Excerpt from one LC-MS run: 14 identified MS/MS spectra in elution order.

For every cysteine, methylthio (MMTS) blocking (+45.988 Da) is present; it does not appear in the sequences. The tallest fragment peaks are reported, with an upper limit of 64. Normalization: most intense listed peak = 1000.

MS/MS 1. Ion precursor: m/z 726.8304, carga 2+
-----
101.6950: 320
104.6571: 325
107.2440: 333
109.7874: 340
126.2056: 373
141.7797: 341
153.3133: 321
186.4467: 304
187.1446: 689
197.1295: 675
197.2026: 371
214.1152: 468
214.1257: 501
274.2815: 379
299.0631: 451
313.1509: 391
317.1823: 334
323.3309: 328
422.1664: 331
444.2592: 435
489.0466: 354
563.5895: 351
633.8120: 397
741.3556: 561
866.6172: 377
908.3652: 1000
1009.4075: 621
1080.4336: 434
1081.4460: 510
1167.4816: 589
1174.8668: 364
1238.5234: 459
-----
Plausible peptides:
#1 ITASATCGEEAPTR	high
Elemental formula: C57H97N17O23S2; From protein: Laminin subunit alpha-5 (Lama5, Q61001)
Matched peaks: 187.1446 a2, 197.1295 b2-H2O, 444.2592 y4, 741.3556 y7-H2O, 908.3652 y8, 1009.4075 b10, 1080.4336 b11, 1081.4460 b11 13C, 1167.4816 y11, 1238.5234 y12

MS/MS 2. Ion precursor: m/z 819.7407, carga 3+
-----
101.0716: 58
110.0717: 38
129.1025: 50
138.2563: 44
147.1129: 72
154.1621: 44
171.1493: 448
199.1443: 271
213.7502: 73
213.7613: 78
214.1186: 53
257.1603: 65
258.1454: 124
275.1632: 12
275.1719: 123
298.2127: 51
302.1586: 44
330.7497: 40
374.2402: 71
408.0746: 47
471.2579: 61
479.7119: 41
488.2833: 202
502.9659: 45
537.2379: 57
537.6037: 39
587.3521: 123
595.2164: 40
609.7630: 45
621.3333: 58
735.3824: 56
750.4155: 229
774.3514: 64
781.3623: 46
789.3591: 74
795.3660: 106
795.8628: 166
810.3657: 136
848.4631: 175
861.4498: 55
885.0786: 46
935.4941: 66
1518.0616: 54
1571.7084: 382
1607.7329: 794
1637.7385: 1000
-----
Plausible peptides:
#1 VVVGEHNLSQNDGTEQYVNVQK	very high
Elemental formula: C104H165N31O38; From protein: Chymotrypsin-like elastase family member 1 (Cela1, Q91X79)
Matched peaks: 101.0716 imm. Q, 110.0717 imm. H, 129.1025 y1-H2O, 147.1129 y1, 171.1493 a2, 199.1443 b2, 257.1603 y2-H2O, 258.1454 y2-NH3, 275.1719 y2, 298.2127 b3, 374.2402 y3, 471.2579 y4-NH3, 488.2833 y4, 587.3521 y5, 621.3333 b6, 735.3824 b7, 750.4155 y6, 781.3623 b15-H2O(2+), 848.4631 b8, 861.4498 y7-NH3, 935.4941 b9

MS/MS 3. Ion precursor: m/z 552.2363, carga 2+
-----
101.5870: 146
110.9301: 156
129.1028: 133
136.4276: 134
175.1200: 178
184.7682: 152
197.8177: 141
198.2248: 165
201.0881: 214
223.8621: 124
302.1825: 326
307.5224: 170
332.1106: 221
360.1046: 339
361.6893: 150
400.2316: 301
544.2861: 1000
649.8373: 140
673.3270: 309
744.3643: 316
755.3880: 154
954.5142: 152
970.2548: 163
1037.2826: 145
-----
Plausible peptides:
#1 [Gln->pyro-Glu]-QCVAEGSPQR	very high
Elemental formula: C43H70N14O16S2; From protein: Nidogen-1 (Nid1, P10493)
Matched peaks: 175.1200 y1, 201.0881 int. AE, 332.1106 a3, 360.1046 b3, 400.2316 y3, 544.2861 y5, 673.3270 y6, 744.3643 y7

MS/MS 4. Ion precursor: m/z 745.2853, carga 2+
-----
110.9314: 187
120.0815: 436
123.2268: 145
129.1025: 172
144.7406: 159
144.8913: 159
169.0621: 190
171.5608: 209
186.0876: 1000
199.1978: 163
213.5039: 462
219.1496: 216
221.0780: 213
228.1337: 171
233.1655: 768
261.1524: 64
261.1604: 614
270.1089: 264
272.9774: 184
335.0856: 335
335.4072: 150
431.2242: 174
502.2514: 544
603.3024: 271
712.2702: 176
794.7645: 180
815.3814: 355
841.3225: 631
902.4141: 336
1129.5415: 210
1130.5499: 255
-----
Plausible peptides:
#1 GQCVNTPGDFECK	high
Elemental formula: C59H92N16O21S4; From protein: Fibrillin-1 (Fbn1, Q61554)
Matched peaks: 120.0815 imm. F, 129.1025 y1-H2O, 169.0621 b2-NH3, 186.0876 b2, 270.1089 int. PGD, 335.0856 b3, 841.3225 y7
Probably mixed in: IFVGGLSPDTPEEK (2+), giving 261.1604 b2, 502.2514 y4, 603.3024 y5, 815.3814 y7, 902.4141 y8, 1129.5415 y11

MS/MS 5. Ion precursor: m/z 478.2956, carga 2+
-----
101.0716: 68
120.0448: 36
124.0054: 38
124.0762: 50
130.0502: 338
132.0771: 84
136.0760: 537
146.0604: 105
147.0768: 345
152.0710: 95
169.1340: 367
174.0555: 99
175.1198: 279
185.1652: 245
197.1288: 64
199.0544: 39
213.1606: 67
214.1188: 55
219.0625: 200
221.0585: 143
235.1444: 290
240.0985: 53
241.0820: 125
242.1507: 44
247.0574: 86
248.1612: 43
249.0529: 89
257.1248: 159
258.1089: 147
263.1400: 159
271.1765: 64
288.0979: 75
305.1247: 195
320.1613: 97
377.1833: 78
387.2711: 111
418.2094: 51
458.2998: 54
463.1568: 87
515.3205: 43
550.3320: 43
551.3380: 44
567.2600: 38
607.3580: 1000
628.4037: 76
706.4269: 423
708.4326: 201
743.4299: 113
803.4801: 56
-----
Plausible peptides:
#1 VLDLGPITK	high
Elemental formula: C44H78N10O13; From protein: Pancreatic secretory granule membrane major glycoprotein GP2 (Gp2, Q9D733)
Matched peaks: 185.1652 a2, 213.1606 b2, 248.1612 y2, 458.2998 y4, 515.3205 y5, 628.4037 y6, 708.4326 b7, 743.4299 y7
Probably mixed in: CPVGYVLR (2+), giving 175.1198 y1, 247.0574 b2, 387.2711 y3, 607.3580 y5, 706.4269 y6, 803.4801 y7

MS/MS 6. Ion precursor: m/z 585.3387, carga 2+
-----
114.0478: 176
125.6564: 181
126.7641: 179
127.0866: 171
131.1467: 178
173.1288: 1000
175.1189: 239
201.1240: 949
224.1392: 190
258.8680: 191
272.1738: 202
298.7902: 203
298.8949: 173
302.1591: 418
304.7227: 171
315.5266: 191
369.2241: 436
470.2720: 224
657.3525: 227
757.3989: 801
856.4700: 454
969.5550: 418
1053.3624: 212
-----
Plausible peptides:
#1 TVLVTWTPPR	very high
Elemental formula: C55H88N14O14; From protein: Fibronectin (Fn1, P11276)
Matched peaks: 173.1288 a2, 175.1189 y1, 201.1240 b2, 272.1738 y2, 369.2241 y3, 470.2720 y4, 757.3989 y6, 856.4700 y7, 969.5550 y8

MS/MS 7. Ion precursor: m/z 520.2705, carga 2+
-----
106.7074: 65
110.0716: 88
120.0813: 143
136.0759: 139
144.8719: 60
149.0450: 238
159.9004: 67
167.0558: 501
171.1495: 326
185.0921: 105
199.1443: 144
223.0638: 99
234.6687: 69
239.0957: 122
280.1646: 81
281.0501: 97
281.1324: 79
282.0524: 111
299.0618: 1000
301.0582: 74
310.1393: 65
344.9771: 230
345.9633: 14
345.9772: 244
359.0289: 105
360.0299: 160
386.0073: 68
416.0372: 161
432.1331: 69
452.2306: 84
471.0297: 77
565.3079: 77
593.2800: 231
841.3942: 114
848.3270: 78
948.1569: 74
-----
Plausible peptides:
#1 VVFTPSICK	high
Elemental formula: C47H78N10O12S2; From protein: Latent-transforming growth factor beta-binding protein 1 (Ltbp1, Q8CG19)
Matched peaks: 120.0813 imm. F, 171.1495 a2, 199.1443 b2, 593.2800 y5, 841.3942 y7

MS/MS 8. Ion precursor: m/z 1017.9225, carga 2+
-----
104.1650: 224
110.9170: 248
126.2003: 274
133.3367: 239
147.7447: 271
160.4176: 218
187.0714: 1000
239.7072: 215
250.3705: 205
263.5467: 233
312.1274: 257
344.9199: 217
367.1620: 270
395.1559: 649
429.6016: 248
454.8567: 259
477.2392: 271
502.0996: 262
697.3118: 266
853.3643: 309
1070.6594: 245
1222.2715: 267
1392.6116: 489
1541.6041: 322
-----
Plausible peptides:
#1 [Gln->pyro-Glu]-QPGEVCGPTHFQCVSTNR	high
Elemental formula: C83H127N25O27S4; From protein: Basement membrane-specific heparan sulfate proteoglycan core protein (Hspg2, Q05793)
Matched peaks: 367.1620 a4, 395.1559 b4, 477.2392 y4, 853.3643 y7, 1392.6116 y12, 1541.6041 y13

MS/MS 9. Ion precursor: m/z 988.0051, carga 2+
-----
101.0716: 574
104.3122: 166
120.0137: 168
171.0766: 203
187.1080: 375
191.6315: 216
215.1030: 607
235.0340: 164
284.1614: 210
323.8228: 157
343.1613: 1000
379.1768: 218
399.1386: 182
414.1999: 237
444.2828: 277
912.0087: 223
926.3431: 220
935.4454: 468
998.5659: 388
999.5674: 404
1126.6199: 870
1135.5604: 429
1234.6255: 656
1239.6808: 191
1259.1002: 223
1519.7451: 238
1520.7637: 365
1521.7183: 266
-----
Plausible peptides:
#1 DVQIGDIVTVGECRPLSK	high
Elemental formula: C83H143N23O28S2
Matched peaks: 101.0716 imm. Q, 187.1080 a2, 215.1030 b2, 343.1613 b3, 414.1999 int. QIGD, 444.2828 y4, 935.4454 y8, 1135.5604 y10, 1234.6255 y11

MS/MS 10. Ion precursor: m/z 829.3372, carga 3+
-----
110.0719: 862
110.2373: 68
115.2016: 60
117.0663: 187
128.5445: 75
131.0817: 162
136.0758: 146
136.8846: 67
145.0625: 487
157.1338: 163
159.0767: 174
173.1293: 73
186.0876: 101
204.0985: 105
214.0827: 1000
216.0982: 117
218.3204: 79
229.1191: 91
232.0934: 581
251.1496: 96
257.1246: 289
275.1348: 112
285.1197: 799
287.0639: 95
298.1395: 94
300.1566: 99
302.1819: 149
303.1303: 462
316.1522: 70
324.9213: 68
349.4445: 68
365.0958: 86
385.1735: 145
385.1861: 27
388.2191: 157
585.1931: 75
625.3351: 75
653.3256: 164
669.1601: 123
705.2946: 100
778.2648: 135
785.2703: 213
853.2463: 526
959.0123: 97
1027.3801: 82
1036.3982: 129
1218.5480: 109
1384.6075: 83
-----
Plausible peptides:
#1 SGSAIDSISLHWDTYPSHCNTC	high
Elemental formula: C103H152N28O36S4; From protein: Zymogen granule membrane protein 16 (Zg16, Q8K0C5)
Matched peaks: 110.0719 imm. H, 117.0663 a2, 131.0817 int. SA-CO, 136.0758 imm. Y, 145.0625 b2, 159.0767 int. SA, 204.0985 a3, 214.0827 b3-H2O, 216.0982 int. NT, 229.1191 int. ID, 232.0934 b3, 251.1496 int. LH, 275.1348 a4, 285.1197 b4-H2O, 287.0639 int. HC, 298.1395 int. IDS-H2O, 300.1566 int. AID, 303.1303 b4, 316.1522 int. IDS, 365.0958 y3-H2O, 585.1931 int. PSHCN, 669.1601 y5, 778.2648 y12(2+), 853.2463 y7, 1027.3801 y17-NH3(2+)

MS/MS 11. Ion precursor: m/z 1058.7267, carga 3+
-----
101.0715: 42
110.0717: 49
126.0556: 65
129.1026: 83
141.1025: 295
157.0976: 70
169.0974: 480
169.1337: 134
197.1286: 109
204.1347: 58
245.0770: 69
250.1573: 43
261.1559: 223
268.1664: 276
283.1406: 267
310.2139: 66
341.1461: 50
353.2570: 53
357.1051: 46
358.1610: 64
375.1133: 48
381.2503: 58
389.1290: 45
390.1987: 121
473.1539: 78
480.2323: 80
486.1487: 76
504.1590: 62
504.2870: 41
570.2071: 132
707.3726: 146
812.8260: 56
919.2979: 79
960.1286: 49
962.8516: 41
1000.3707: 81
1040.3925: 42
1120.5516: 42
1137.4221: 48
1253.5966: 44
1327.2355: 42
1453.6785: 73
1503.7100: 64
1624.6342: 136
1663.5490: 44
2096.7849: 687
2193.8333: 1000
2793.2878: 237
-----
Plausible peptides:
#1 DGSDELGCASPPPCEPNEFACENGHCALK	high
Elemental formula: C126H192N34O46S8; From protein: Basement membrane-specific heparan sulfate proteoglycan core protein (Hspg2, Q05793)
Matched peaks: 110.0717 imm. H, 129.1026 y1-H2O, 341.1461 int. EPN, 357.1051 b4-H2O, 358.1610 int. DEL, 375.1133 b4, 389.1290 int. GSDE, 473.1539 int. PPCE, 480.2323 y4, 486.1487 b5-H2O, 504.1590 b5, 570.2071 int. PPPCE, 812.8260 y14(2+), 1000.3707 y17(2+), 1040.3925 y18-NH3(2+), 1137.4221 y10, 1624.6342 y14, 2096.7849 y18, 2193.8333 y19

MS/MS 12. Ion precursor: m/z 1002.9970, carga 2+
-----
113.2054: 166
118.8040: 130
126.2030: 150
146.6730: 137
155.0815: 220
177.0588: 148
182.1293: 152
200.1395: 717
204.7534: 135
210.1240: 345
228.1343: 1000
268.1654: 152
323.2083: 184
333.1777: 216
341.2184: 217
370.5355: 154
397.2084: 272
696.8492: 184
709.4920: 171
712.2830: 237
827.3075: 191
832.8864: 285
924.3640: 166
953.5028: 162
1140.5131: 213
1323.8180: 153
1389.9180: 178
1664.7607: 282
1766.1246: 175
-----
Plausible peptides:
#1 QVIPGLEQSLLDMCVGEK	high
Elemental formula: C85H145N21O28S3; From protein: Peptidyl-prolyl cis-trans isomerase FKBP11 (Fkbp11, Q9D1M7)
Matched peaks: 155.0815 int. PG, 200.1395 a2, 210.1240 b2-H2O, 228.1343 b2, 268.1654 int. IPG, 323.2083 b3-H2O, 333.1777 y3, 341.2184 b3, 397.2084 int. PGLE, 712.2830 y6, 827.3075 y7, 832.8864 y15(2+), 1140.5131 y10, 1664.7607 y15

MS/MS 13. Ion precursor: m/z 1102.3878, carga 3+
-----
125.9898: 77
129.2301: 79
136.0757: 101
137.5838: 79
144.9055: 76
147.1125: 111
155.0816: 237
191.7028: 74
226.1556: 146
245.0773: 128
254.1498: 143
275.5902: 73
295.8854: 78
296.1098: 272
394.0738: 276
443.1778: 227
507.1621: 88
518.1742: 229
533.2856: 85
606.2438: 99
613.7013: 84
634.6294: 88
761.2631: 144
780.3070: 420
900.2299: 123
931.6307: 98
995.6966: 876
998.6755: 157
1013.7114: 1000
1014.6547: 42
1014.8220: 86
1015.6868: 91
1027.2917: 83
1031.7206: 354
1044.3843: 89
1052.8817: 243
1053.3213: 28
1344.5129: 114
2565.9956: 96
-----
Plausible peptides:
#1 CEDIDECSTIPGVCDGGECTNTVSSYFCK	high
Elemental formula: C129H201N31O50S10; From protein: Fibrillin-1 (Fbn1, Q61554)
Matched peaks: 136.0757 imm. Y, 147.1125 y1, 254.1498 int. PGV, 296.1098 y2, 394.0738 b3, 443.1778 y3, 507.1621 b4, 518.1742 int. PGVCD, 606.2438 y4, 780.3070 y6, 900.2299 b7, 1044.3843 y19-NH3(2+), 1052.8817 y19(2+), 1344.5129 y11

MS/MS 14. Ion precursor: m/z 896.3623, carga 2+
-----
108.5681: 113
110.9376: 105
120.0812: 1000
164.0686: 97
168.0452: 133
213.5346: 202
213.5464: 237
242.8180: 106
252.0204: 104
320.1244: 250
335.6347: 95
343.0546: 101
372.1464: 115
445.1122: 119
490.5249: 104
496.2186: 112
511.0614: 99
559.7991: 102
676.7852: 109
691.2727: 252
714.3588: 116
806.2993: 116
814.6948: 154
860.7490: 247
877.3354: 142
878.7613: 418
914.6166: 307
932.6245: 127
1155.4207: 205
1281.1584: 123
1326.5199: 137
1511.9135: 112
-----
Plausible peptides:
#1 DGFFGLDYADYFGCR	high
Elemental formula: C82H106N18O24S2; From protein: Laminin subunit alpha-5 (Lama5, Q61001)
Matched peaks: 120.0812 imm. F, 320.1244 b3, 691.2727 y5, 806.2993 y6, 877.3354 y7, 1155.4207 y9

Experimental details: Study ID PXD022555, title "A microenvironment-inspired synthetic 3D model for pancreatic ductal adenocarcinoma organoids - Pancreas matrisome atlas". Taxon: Mus musculus. Sample conditions: strain: C57BL/6; material: pancreas; health: normal; extract: extracellular matrix proteins. Peptides were generated by digestion with trypsin. Instrument used: Q Exactive HF-X.